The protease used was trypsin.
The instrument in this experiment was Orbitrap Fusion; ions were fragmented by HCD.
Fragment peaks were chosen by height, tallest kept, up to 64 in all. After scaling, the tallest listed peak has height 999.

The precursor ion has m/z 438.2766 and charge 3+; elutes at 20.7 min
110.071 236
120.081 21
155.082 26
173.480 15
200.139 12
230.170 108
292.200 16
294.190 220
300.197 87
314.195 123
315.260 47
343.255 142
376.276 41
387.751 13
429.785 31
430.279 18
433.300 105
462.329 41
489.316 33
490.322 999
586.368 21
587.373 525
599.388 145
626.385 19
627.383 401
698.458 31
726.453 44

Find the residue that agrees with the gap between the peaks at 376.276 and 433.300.
The two peaks differ by 57.024; this matches glycine (G), residue mass 57.021.

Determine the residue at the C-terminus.
That is lysine (K).

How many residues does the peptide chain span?
A total of 8 residues.

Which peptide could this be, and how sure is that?
1. (+229.16)-IFHVPGGK(+229.16) - 99%

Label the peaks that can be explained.
110.071	imm. H
120.081	imm. F
155.082	int(PG)
230.170	intact tag
294.190	y4^2
314.195	b3^2
315.260	a1
343.255	b1
376.276	y1
433.300	y2
462.329	a2
490.322	b2
587.373	y4
599.388	a3
627.383	b3
698.458	a4
726.453	b4

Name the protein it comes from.
TNase-like domain-containing protein (CHLRE_01g048150v5, A0A2K3E7W0), residues 251 to 258.

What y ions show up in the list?
y1, y2 and y4.

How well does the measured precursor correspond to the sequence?
Referenced to the computed m/z of 438.2762, the error is +0.8 ppm.